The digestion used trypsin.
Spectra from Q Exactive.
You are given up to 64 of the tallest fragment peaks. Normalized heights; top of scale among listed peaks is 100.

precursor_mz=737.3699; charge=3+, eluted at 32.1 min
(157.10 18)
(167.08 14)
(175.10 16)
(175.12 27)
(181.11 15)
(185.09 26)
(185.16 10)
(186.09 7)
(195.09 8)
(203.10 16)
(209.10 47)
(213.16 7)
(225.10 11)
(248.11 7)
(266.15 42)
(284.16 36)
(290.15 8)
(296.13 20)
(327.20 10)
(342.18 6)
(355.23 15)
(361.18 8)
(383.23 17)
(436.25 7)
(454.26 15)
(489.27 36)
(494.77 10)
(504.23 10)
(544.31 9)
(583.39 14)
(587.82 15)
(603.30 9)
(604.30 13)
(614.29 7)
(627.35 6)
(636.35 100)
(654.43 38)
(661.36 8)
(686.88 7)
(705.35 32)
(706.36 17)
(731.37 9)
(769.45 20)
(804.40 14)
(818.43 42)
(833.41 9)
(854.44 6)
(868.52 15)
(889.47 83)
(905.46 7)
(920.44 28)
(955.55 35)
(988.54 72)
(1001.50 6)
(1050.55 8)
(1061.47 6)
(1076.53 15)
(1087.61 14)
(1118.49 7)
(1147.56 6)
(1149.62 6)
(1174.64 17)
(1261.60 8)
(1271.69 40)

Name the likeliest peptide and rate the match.
HASHAVGAGSADGHSVDAPVLVR (near certain, 99%)

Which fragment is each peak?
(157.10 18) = unknown
(167.08 14) = unknown
(175.10 16) = unknown
(175.12 27) = y1
(181.11 15) = a2
(185.09 26) = unknown
(185.16 10) = unknown
(186.09 7) = internal GAG
(195.09 8) = unknown
(203.10 16) = unknown
(209.10 47) = b2
(213.16 7) = unknown
(225.10 11) = unknown
(248.11 7) = unknown
(266.15 42) = unknown
(284.16 36) = unknown
(290.15 8) = unknown
(296.13 20) = b3
(327.20 10) = unknown
(342.18 6) = unknown
(355.23 15) = unknown
(361.18 8) = unknown
(383.23 17) = unknown
(436.25 7) = unknown
(454.26 15) = unknown
(489.27 36) = unknown
(494.77 10) = unknown
(504.23 10) = b5
(544.31 9) = unknown
(583.39 14) = y5
(587.82 15) = unknown
(603.30 9) = b6
(604.30 13) = unknown
(614.29 7) = unknown
(627.35 6) = unknown
(636.35 100) = unknown
(654.43 38) = y6
(661.36 8) = unknown
(686.88 7) = unknown
(705.35 32) = unknown
(706.36 17) = unknown
(731.37 9) = b8
(769.45 20) = y7
(804.40 14) = y17++
(818.43 42) = unknown
(833.41 9) = unknown
(854.44 6) = unknown
(868.52 15) = y8
(889.47 83) = y19++
(905.46 7) = unknown
(920.44 28) = unknown
(955.55 35) = y9
(988.54 72) = unknown
(1001.50 6) = y21++
(1050.55 8) = unknown
(1061.47 6) = b12
(1076.53 15) = unknown
(1087.61 14) = unknown
(1118.49 7) = b13
(1147.56 6) = unknown
(1149.62 6) = y11
(1174.64 17) = unknown
(1261.60 8) = unknown
(1271.69 40) = unknown
Likely also present: TTPSVVAITDKGER, 2+, precursor 737.40. Ions: b2 203.10, y3 361.18, y4 489.27, y5 604.30, y6 705.35, y7 818.43, y9 988.54, y10 1087.61, y11 1174.64, y12 1271.69